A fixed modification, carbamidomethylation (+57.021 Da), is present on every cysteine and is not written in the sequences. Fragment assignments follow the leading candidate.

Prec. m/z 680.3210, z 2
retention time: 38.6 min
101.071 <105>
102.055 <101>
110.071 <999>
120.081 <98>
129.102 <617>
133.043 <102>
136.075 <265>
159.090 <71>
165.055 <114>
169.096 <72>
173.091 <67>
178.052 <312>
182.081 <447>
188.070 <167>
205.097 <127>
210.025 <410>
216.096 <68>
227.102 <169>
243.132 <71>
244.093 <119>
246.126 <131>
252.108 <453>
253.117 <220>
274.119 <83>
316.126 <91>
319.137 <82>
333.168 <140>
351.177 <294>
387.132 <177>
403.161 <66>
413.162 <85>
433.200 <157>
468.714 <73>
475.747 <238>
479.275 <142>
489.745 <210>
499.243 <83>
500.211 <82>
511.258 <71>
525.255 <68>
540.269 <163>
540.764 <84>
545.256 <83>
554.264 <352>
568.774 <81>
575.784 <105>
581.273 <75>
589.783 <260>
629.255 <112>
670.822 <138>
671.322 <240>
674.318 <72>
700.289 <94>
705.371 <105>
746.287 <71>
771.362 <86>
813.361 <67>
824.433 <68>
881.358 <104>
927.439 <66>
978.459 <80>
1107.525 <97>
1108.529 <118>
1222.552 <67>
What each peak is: 182.081 [y1] | 253.117 [y2] | 881.358 [y7] | 1108.529 [y9] | 252.108 [b2] | 351.177 [b3] | 479.275 [b4] | 705.371 [b6] | 433.200 [b7 2+] | 489.745 [b8 2+] | 1107.525 [b9] | 554.264 [b9 2+] | 589.783 [b10 2+] | 333.168 [b3-H2O] | 545.256 [b9-H2O 2+] | 581.273 [b10-NH3 2+] | 671.322 [parent-H2O 2+] | 227.102 [internal PE] | 243.132 [internal LE] | 246.126 [internal CL-CO] | 274.119 [internal CL] | 387.132 [internal PEC] | 403.161 [internal ECL] | 629.255 [internal PECLE] | 102.055 [immonium E] | 110.071 [immonium H] | 133.043 [immonium C(cam)] | 136.075 [immonium Y]
Peptide call: HNVKPECLEAY, probability 99%
Calculated monoisotopic mass: 1358.6289 Da | Error: -1.1 ppm | Share of listed intensity explained: 56% | Source protein: Protein NipSnap homolog 2 (NIPSNAP2, O75323) | Location: 79-89 | Protein's organism: Homo sapiens | Neutral mass: 1358.627 Da | Order not shown by the fragments: H1-N2, P5-E6

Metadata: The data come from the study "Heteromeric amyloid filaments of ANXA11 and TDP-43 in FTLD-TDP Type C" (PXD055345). Organism(s): Homo sapiens. Recorded for this sample: material: prefrontal cortex, sarkosyl-insoluble filament extract; clinical group: FTLD-TDP type C; extract: sarkosyl-insoluble, chymotrypsin digest; fraction: 2. Digest: chymotrypsin. Precursors were fragmented using HCD; instrument: Q Exactive Plus.